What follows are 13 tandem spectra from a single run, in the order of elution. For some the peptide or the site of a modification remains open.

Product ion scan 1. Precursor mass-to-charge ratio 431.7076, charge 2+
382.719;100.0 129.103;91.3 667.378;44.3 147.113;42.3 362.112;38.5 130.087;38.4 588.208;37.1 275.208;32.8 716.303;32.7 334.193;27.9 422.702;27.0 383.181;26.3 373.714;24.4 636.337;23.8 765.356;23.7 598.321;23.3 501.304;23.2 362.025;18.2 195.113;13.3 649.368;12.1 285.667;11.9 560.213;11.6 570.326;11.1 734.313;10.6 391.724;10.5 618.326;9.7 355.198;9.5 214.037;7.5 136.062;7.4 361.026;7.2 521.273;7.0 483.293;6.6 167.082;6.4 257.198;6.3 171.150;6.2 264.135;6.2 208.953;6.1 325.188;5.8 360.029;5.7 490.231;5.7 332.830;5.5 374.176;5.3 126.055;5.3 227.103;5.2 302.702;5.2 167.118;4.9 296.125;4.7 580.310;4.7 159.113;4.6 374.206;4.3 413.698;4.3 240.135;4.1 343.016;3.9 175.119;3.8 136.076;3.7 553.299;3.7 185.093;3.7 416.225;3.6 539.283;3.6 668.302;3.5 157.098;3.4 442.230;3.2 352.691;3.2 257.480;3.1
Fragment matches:
129.103 → y1-H2O
130.087 → y1-NH3
147.113 → y1
167.118 → a2
195.113 → b2
227.103 → int. PE
257.198 → y2-H2O
264.135 → b3-H3PO4
275.208 → y2
285.667 → y5-H3PO4^2
334.193 → y6-H3PO4^2
355.198 → int. PEK
362.112 → b3
374.176 → y6-H2O^2
382.719 → prec-H3PO4^2
383.181 → y6^2
422.702 → prec-H2O^2
483.293 → y4-H2O
490.231 → b5-H3PO4
501.304 → y4
560.213 → a5
570.326 → y5-H3PO4
588.208 → b5
618.326 → b6-H3PO4
667.378 → y6-H3PO4
668.302 → y5
716.303 → b6
765.356 → y6
Peptide: PPS[Phospho]PEKK 99%
Modified residues: phosphorylation on S3
Elemental formula: C35H60N9O14P
Monoisotopic mass: 861.3997 Da
Protein's organism: Homo sapiens
Neutral mass: 861.401 Da
Peptide ends: one end was not made by the enzyme

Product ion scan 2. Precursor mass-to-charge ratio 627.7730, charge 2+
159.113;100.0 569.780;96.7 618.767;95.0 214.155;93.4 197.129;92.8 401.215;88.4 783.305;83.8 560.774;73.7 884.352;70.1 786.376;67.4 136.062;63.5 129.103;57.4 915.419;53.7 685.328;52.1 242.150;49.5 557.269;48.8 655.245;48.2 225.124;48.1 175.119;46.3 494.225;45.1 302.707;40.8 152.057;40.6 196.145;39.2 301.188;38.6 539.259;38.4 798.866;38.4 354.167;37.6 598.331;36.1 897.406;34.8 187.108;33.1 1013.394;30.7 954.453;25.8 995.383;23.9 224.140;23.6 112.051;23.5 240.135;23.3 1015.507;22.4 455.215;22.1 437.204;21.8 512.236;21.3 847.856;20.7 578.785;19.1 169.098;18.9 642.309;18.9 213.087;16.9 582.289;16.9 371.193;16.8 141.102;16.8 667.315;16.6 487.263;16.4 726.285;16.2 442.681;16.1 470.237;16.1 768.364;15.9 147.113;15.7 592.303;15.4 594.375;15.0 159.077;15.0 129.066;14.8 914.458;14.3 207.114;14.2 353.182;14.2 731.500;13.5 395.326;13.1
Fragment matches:
129.066 → int. GA
159.077 → int. TG
175.119 → y1
214.155 → a2
224.140 → b2-H2O
225.124 → b2-NH3
242.150 → b2
353.182 → b3-H2O
354.167 → b3-NH3
371.193 → b3
401.215 → y3
442.681 → y8^2
455.215 → b4-NH3
470.237 → y4-H3PO4
512.236 → b5-NH3
557.269 → y5-H3PO4
578.785 → prec-H3PO4^2
582.289 → b6-H2O
618.767 → prec-H2O^2
655.245 → y5
685.328 → y7-H3PO4
726.285 → y6
783.305 → y7
786.376 → y8-H3PO4
884.352 → y8
915.419 → y9-H3PO4
995.383 → y9-H2O
1013.394 → y9
Peptide: QLETGASS[Phospho]PER 98%
Modified residues: phosphorylation on S8
Elemental formula: C47H80N15O23P
Monoisotopic mass: 1253.5289 Da
Protein's organism: Homo sapiens
Neutral mass: 1253.531 Da
Peptide ends: one end was not made by the enzyme

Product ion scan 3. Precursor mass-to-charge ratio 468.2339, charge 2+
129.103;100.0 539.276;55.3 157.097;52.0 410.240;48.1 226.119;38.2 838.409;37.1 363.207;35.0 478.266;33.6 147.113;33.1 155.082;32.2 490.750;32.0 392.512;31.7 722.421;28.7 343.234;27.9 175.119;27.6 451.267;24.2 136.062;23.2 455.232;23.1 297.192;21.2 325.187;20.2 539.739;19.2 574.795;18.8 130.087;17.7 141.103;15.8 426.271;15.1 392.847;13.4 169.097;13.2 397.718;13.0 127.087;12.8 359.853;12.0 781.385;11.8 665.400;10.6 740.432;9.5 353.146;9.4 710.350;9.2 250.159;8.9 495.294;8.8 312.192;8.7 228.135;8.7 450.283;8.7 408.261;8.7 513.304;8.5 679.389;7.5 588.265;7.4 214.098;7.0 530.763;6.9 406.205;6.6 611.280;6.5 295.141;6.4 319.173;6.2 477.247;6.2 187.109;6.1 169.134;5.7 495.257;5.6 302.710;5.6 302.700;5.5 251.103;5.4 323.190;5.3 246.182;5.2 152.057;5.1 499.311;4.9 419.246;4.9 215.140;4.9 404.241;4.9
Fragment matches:
127.087 → a2
129.103 → y1-H2O
130.087 → y1-NH3
147.113 → y1
155.082 → b2
226.119 → b3
228.135 → int. GAV
246.182 → y2
297.192 → a4
325.187 → b4
343.234 → y3
419.246 → prec-H3PO4^2
426.271 → y4-H3PO4
495.257 → b6-H3PO4
513.304 → y5-H3PO4
611.280 → y5
710.350 → y6
740.432 → y8-H3PO4
781.385 → y7
838.409 → y8
Peptide: PGAVST[Phospho]PVK 80%; else PGAVS[Phospho]TPVK 20%
The fragments leave the site open.
Protein's organism: Homo sapiens
Neutral mass: 934.453 Da

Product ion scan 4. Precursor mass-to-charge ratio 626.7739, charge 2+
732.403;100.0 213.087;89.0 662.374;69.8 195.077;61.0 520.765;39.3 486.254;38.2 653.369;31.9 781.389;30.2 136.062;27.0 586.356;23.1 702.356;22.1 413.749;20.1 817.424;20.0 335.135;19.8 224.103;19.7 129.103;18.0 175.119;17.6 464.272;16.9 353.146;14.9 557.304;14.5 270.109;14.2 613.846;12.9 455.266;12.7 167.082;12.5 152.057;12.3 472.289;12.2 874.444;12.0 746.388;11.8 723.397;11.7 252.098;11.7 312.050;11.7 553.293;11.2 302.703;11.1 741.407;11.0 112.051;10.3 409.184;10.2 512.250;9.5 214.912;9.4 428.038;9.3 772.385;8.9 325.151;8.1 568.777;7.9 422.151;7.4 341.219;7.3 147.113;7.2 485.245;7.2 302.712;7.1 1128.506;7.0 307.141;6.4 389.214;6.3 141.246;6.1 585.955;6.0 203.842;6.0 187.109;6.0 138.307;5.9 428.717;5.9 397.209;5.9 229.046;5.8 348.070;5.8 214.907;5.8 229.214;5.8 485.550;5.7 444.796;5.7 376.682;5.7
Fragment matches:
129.103 → y1-H2O
147.113 → y1
409.184 → b6-H3PO4
428.717 → y9-H2O^2
486.254 → y10^2
520.765 → y11-H3PO4^2
586.356 → y6
746.388 → y7
817.424 → y8
874.444 → y9
Peptide: GGS[Phospho]PGAC[Carbamidomethyl]PALGTK 99%
Modified residues: phosphorylation on S3 and carbamidomethylation on C7
Elemental formula: C48H82N15O20PS
Monoisotopic mass: 1251.5319 Da
Protein's organism: Homo sapiens
Neutral mass: 1251.533 Da
Peptide ends: one end was not made by the enzyme

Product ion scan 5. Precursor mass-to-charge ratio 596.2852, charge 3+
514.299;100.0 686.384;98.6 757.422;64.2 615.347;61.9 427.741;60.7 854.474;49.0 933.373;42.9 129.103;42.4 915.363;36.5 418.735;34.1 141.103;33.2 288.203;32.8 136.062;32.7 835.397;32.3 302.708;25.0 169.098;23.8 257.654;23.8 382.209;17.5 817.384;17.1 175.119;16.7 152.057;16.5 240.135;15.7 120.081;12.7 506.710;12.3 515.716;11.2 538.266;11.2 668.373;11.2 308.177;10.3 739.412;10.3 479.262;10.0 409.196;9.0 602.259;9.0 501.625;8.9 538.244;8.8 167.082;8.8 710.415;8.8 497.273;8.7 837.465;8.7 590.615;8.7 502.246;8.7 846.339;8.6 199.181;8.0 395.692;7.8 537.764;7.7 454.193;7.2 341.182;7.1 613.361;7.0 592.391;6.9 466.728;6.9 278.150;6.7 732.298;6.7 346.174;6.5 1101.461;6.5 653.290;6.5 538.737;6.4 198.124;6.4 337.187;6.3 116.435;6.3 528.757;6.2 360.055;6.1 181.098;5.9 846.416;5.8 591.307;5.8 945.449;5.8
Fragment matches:
141.103 → int. PA-CO
169.098 → int. PA
175.119 → y1
198.124 → b2-H2O
240.135 → b5-H3PO4^2
257.654 → y4^2
288.203 → y2
308.177 → y5^2
341.182 → int. PAAT
346.174 → b7-H3PO4^2
382.209 → b4-H3PO4
418.735 → y8-H2O^2
427.741 → y8^2
454.193 → int. PPDGS
466.728 → b10-H3PO4^2
479.262 → b5-H3PO4
497.273 → y4-NH3
502.246 → b11-H3PO4^2
506.710 → b10-H2O^2
514.299 → y4
515.716 → b10^2
537.764 → b12-H3PO4^2
590.615 → prec-NH3^3
615.347 → y5
668.373 → y6-H2O
686.384 → y6
739.412 → y7-H2O
757.422 → y7
835.397 → b9-H3PO4
846.339 → b8
854.474 → y8
915.363 → b9-H2O
933.373 → b9
1101.461 → b11
Peptide: KSPS[Phospho]PPDGSPAATPEIR 50%; else KS[Phospho]PSPPDGSPAATPEIR 50%
The fragments leave the site open.
Protein's organism: Homo sapiens
Neutral mass: 1785.834 Da

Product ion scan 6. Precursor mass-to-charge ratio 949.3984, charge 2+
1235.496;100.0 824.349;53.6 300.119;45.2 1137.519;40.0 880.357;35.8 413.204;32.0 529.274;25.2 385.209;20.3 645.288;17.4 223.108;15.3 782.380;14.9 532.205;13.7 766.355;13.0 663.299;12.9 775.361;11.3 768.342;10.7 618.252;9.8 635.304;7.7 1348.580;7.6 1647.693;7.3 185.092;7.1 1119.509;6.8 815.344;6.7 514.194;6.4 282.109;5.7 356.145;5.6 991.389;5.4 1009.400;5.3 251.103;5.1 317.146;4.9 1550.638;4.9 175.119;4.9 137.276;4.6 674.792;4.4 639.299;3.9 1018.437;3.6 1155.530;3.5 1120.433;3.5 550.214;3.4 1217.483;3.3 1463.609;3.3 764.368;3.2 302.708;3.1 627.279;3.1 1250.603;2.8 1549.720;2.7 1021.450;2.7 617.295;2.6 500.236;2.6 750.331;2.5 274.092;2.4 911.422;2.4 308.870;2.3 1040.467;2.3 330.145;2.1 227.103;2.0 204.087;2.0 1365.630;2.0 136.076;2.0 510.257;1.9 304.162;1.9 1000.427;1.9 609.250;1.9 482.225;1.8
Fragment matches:
136.076 → imm. Y
175.119 → y1
185.092 → int. PS
223.108 → a2
227.103 → int. PE
251.103 → b2
282.109 → int. PSD-H2O
300.119 → int. PSD
304.162 → y2
330.145 → b3-H2O
356.145 → int. PEE
413.204 → int. PSDL
510.257 → int. PSDLP
529.274 → y4
532.205 → b5-H2O
550.214 → b5
609.250 → y10-H2O^2
618.252 → y10^2
635.304 → a6
639.299 → int. PSDLPE
645.288 → b6-H2O
663.299 → b6
674.792 → y11^2
775.361 → y14-H3PO4^2
782.380 → y7-H3PO4
815.344 → y14-H2O^2
824.349 → y14^2
880.357 → y7
911.422 → y8-H3PO4
991.389 → y8-H2O
1000.427 → b9-H2O
1009.400 → y8
1018.437 → b9
1040.467 → y9-H3PO4
1120.433 → y9-H2O
1137.519 → y10-H3PO4
1217.483 → y10-H2O
1235.496 → y10
1250.603 → y11-H3PO4
1348.580 → y11
1365.630 → y12-H3PO4
1463.609 → y12
1549.720 → y14-H3PO4
1550.638 → y13
1647.693 → y14
Peptide: SYPSDLPEEPSS[Phospho]PQER 85%; else SYPSDLPEEPS[Phospho]SPQER 15%
The fragments leave the site open.
Modified residues: phosphorylation on S12
Elemental formula: C77H117N20O34P
Monoisotopic mass: 1896.7779 Da
Protein's organism: Homo sapiens
Neutral mass: 1896.782 Da
Peptide ends: one end was not made by the enzyme

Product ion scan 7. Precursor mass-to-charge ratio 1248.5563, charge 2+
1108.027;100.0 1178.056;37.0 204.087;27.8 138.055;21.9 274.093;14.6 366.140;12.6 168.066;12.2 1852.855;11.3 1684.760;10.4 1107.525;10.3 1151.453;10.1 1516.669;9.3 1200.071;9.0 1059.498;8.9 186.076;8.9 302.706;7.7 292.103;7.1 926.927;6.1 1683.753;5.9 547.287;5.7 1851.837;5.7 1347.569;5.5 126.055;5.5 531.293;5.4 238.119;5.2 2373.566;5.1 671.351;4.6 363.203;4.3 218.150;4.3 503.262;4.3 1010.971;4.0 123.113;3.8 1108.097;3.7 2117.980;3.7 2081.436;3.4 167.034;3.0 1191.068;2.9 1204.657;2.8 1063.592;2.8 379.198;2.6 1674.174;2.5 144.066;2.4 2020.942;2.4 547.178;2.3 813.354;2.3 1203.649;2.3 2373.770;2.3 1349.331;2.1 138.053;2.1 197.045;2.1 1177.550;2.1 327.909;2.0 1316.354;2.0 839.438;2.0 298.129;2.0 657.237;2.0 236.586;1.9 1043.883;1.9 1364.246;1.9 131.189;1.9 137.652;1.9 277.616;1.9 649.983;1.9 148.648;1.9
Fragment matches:
218.150 → y2
379.198 → b4-H3PO4
547.287 → b6-H3PO4
813.354 → b8
1107.525 → y22^2
1151.453 → y10
1347.569 → y12
1683.753 → y16
1684.760 → y16+i
1851.837 → y18
1852.855 → y18+i
Peptide: T[Phospho]TPPPAPAPAPAPVPSTDEC[Carbamidomethyl]EDAK 50%; else TT[Phospho]PPPAPAPAPAPVPSTDEC[Carbamidomethyl]EDAK 35%
The fragments leave the site open.
Protein's organism: Homo sapiens
Neutral mass: 2495.098 Da

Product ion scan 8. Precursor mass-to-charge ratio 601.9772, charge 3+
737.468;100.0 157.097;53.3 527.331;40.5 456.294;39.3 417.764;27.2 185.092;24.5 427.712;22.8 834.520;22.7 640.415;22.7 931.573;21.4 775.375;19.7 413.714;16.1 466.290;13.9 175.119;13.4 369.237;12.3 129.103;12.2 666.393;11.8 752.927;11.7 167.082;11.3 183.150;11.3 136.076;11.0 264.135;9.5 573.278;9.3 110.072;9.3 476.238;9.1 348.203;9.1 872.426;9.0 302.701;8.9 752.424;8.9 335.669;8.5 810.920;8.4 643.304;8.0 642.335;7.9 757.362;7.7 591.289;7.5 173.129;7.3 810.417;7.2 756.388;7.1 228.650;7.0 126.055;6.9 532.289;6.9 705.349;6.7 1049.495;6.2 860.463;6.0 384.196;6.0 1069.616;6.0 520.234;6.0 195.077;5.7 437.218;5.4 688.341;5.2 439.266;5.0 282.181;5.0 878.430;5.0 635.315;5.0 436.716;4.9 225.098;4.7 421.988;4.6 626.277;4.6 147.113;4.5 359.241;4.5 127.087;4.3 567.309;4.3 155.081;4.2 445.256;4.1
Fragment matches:
110.072 → imm. H
157.097 → a2
167.082 → b2-H2O
175.119 → y1
185.092 → b2
225.098 → int. HS
228.650 → y4^2
264.135 → b3-H2O
282.181 → int. PIA
348.203 → int. PIH
359.241 → y3
369.237 → y7^2
417.764 → y8^2
436.716 → b9-H3PO4^2
437.218 → b9-H3PO4^2+i
439.266 → y4-NH3
445.256 → int. PPIH
456.294 → y4
466.290 → y9^2
527.331 → y5
532.289 → b5
640.415 → y6
688.341 → b7-H2O
705.349 → y13^2
737.468 → y7
775.375 → b8-H3PO4
810.417 → y15^2
810.920 → y15^2+i
834.520 → y8
872.426 → b9-H3PO4
931.573 → y9
Peptide: SPPIHSSS[Phospho]PPPIAPLAR 50%; else SPPIHS[Phospho]SSPPPIAPLAR 30%; else SPPIHSS[Phospho]SPPPIAPLAR 20%
The fragments leave the site open.
Protein's organism: Homo sapiens
Neutral mass: 1802.910 Da

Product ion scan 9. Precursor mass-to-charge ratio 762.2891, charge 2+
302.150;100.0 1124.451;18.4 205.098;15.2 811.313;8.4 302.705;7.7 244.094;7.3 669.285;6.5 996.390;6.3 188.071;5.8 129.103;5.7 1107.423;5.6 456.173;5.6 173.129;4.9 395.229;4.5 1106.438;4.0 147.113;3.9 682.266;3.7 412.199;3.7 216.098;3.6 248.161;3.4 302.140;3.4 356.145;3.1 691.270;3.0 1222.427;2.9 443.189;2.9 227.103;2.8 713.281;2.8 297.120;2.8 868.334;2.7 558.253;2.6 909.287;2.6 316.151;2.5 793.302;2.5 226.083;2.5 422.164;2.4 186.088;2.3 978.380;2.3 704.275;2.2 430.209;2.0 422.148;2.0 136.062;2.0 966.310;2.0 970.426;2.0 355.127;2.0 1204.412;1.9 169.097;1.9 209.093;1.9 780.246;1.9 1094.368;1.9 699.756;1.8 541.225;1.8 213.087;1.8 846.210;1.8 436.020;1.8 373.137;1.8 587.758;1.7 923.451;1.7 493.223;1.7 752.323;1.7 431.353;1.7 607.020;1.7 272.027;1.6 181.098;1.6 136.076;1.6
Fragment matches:
186.088 → int. GQ
205.098 → y1
209.093 → int. PE-H2O
216.098 → a2
226.083 → b2-H2O
227.103 → int. PE
244.094 → b2
302.150 → y2
355.127 → b3-H2O
356.145 → int. PEE
373.137 → b3
412.199 → y3-H2O
430.209 → y3
443.189 → int. EGQQ
456.173 → b4-H3PO4
541.225 → int. PEEGQ
669.285 → int. PEEGQQ
682.266 → b6-H3PO4
780.246 → b6
811.313 → b7-H3PO4
868.334 → b8-H3PO4
909.287 → b7
966.310 → b8
970.426 → y8
996.390 → b9-H3PO4
1094.368 → b9
1124.451 → b10-H3PO4
1204.412 → b10-H2O
1222.427 → b10
Peptide: NEET[Phospho]PEEGQQPW 99%
Modified residues: phosphorylation on T4
Elemental formula: C61H87N16O28P
Monoisotopic mass: 1522.5613 Da
Protein's organism: Homo sapiens
Neutral mass: 1522.564 Da
Peptide ends: one end was not made by the enzyme

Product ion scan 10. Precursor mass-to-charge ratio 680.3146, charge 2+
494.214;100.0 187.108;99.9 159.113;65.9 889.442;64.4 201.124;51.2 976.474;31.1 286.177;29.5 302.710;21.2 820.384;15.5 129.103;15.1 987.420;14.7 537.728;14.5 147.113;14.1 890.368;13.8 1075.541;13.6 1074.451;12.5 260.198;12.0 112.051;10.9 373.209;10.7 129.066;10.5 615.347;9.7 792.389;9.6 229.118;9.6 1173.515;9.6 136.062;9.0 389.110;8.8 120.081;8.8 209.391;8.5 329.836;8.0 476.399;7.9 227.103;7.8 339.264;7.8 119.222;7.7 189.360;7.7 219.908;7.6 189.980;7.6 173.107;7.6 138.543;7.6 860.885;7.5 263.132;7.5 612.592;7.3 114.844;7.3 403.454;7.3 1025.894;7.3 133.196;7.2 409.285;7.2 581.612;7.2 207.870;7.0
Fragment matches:
120.081 → imm. F
129.103 → y1-H2O
147.113 → y1
159.113 → a2
187.108 → b2
286.177 → b3
373.209 → b4
494.214 → y8^2
537.728 → y9^2
792.389 → y7-H3PO4
889.442 → y8-H3PO4
890.368 → y7
976.474 → y9-H3PO4
987.420 → y8
1074.451 → y9
1075.541 → y10-H3PO4
1173.515 → y10
Peptide: SVVSPS[Phospho]SFENVK 55%; else SVVSPSS[Phospho]FENVK 30%
The fragments leave the site open.
Protein's organism: Homo sapiens
Neutral mass: 1358.615 Da

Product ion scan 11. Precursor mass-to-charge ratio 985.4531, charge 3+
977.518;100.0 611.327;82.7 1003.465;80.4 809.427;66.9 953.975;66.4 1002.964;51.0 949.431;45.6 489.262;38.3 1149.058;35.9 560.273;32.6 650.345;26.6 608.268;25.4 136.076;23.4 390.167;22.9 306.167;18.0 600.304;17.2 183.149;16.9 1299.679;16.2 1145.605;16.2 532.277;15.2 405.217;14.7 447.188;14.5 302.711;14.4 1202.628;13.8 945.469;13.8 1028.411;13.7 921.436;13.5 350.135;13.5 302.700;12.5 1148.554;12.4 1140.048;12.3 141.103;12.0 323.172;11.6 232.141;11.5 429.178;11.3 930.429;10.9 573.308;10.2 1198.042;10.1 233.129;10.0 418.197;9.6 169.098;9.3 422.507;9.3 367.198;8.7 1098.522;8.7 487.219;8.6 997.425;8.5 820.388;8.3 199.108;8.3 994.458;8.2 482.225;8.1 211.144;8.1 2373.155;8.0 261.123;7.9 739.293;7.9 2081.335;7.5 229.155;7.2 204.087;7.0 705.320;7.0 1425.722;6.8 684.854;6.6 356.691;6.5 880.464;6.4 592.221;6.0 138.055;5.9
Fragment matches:
136.076 → imm. Y
141.103 → int. PA-CO
169.098 → int. PA
183.149 → int. PL-CO
199.108 → int. PT
211.144 → int. PL
232.141 → y2
233.129 → int. YP-CO
261.123 → int. YP
306.167 → y7^2
323.172 → int. PGPA
350.135 → b3
356.691 → y8^2
367.198 → int. PPAT
390.167 → int. PYE
405.217 → y9^2
429.178 → b4-H2O
447.188 → b4
482.225 → int. PPATD
487.219 → int. PYEP
489.262 → y11^2
532.277 → a5
560.273 → b5
573.308 → y13^2
600.304 → int. PLPYE
611.327 → y7
650.345 → y15^2
684.854 → y16-H3PO4^2
809.427 → y9
820.388 → b7
880.464 → y10
921.436 → a8
949.431 → b8
953.975 → y22-H3PO4^2
977.518 → y11
994.458 → y22-NH3^2
1002.964 → y22^2
1003.465 → y22^2+i
1145.605 → y13
1148.554 → y25-H3PO4^2
1149.058 → y25-H3PO4^2+i
1202.628 → y14
1299.679 → y15
1425.722 → y17-H3PO4
Peptide: EGYPLPYEPPATDGS[Phospho]PGPAPAPTPGPGAGR via the M+1 peak 98%
Modified residues: phosphorylation on S15
Elemental formula: C129H190N33O45P
Monoisotopic mass: 2952.3331 Da
Protein's organism: Homo sapiens
Neutral mass: 2953.337 Da (M+1 peak)

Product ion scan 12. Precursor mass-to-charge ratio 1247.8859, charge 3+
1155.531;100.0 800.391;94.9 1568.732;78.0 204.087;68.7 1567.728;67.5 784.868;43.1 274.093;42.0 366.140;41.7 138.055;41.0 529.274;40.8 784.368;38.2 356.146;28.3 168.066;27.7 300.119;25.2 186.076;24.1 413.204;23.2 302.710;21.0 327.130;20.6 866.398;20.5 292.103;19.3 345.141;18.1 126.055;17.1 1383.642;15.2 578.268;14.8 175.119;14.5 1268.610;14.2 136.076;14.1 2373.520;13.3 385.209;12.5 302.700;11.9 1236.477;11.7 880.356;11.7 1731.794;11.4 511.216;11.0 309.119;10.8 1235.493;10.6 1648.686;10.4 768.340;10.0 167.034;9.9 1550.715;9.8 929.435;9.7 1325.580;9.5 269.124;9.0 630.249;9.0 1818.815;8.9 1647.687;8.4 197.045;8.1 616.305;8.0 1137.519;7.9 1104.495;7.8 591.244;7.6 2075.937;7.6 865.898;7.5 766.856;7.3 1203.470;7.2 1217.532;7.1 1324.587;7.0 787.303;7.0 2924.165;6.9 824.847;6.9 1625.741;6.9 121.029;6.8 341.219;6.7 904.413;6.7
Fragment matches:
136.076 → imm. Y
175.119 → y1
300.119 → int. PSD
327.130 → b3-H2O
345.141 → b3
356.146 → int. PEE
413.204 → int. PSDL
511.216 → b5-H3PO4
529.274 → y4
578.268 → y10^2
616.305 → y5
784.368 → y14^2
784.868 → y14^2+i
800.391 → y7
865.898 → y15^2
866.398 → y15^2+i
904.413 → b9-H3PO4
929.435 → y8
1104.495 → b11-H3PO4
1137.519 → y10-H2O
1155.531 → y10
1268.610 → y11
1324.587 → b13-H3PO4
1325.580 → b13-H3PO4+i
1383.642 → y12
1567.728 → y14
1568.732 → y14+i
1625.741 → b16-H3PO4
Peptide: ESQPS[Phospho]PPAQEAGYSTLAQSYPSDLPEEPSSPQER via the M+2 peak 65%; else ESQPSPPAQEAGYSTLAQS[Phospho]YPSDLPEEPSSPQER via the M+2 peak 10%; else ESQPSPPAQEAGYS[Phospho]TLAQSYPSDLPEEPSSPQER via the M+2 peak 5%; else none of these 20%
The fragments leave the site open.
Neutral mass: 3740.636 Da (M+2 peak)

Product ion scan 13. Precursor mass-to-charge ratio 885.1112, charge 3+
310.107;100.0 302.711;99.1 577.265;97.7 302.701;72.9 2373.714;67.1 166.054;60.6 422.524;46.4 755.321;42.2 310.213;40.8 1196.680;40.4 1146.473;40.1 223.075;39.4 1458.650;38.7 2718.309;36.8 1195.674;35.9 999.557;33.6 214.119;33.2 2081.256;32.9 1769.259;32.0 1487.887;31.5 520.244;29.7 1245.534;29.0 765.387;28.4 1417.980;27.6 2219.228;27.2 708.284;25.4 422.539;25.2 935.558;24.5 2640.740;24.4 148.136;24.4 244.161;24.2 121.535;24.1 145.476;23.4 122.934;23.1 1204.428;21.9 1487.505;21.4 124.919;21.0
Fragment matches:
166.054 → y1
223.075 → y2
310.107 → y3
310.213 → int. PVL
520.244 → y5
577.265 → y6
755.321 → b7-H3PO4
935.558 → y10-CH4SO
999.557 → y10
1146.473 → b10
1195.674 → y12
1196.680 → y12+i
1245.534 → b11
1458.650 → b13
Peptide: DSDKPET[Phospho]PPVVNVPVPVLIGPISGM[Oxidation] 75%; else DS[Phospho]DKPETPPVVNVPVPVLIGPISGM[Oxidation] 10%
The fragments leave the site open.
Protein's organism: Homo sapiens
Neutral mass: 2652.312 Da

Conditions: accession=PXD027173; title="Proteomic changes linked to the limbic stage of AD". This sample is of Homo sapiens origin. Sample conditions: material: brain tissue, hippocampal formation; clinical group: Alzheimer's disease (Braak stage III-IV); extract: Fe(III)-IMAC phosphopeptide enrichment. Proteins were digested with trypsin. Mass spectrometer Q Exactive HF, fragmentation HCD.